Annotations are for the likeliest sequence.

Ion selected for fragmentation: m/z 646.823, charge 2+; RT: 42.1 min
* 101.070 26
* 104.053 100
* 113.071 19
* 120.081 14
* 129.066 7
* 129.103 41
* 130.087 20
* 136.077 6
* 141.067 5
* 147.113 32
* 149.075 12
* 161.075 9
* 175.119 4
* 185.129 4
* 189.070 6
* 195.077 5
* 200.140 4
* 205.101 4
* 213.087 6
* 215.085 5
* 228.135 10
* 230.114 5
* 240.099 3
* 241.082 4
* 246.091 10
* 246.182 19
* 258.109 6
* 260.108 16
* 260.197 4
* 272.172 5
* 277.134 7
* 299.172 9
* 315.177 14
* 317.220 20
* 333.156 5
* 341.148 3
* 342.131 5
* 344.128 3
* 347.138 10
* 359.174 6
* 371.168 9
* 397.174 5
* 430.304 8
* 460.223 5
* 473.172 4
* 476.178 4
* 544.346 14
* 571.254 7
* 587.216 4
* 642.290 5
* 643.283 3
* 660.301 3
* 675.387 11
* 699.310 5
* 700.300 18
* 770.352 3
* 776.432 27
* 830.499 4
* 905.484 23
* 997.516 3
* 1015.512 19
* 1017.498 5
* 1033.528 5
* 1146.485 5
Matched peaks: 101.070 a2, 104.053 immonium M, 129.066 b2, 129.103 y1-18, 130.087 y1-17, 147.113 y1, 161.075 int GM-28, 185.129 int LA, 189.070 int GM, 200.140 int NL-28, 228.135 int NL, 230.114 int QE-28, 240.099 int QE-18, 246.091 int MN, 246.182 y2, 258.109 int QE, 260.108 b3, 299.172 int NLA, 317.220 y3, 347.138 int TMN, 359.174 int MNL, 430.304 y4, 460.223 int TMNL, 544.346 y5, 675.387 y6, 776.432 y7, 905.484 y8
Matches: {"AGMQETMNLAVK": 0.99}
PTMs: none; Calculated mass: 1291.6264 Da; Explained intensity: 65%; Bond coverage: 10 of 11; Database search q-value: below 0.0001; Residues the ladder does not order: A1-G2

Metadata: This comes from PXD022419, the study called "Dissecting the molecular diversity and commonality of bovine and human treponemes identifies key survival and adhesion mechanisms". Enzyme: trypsin. These spectra were measured on Q Exactive.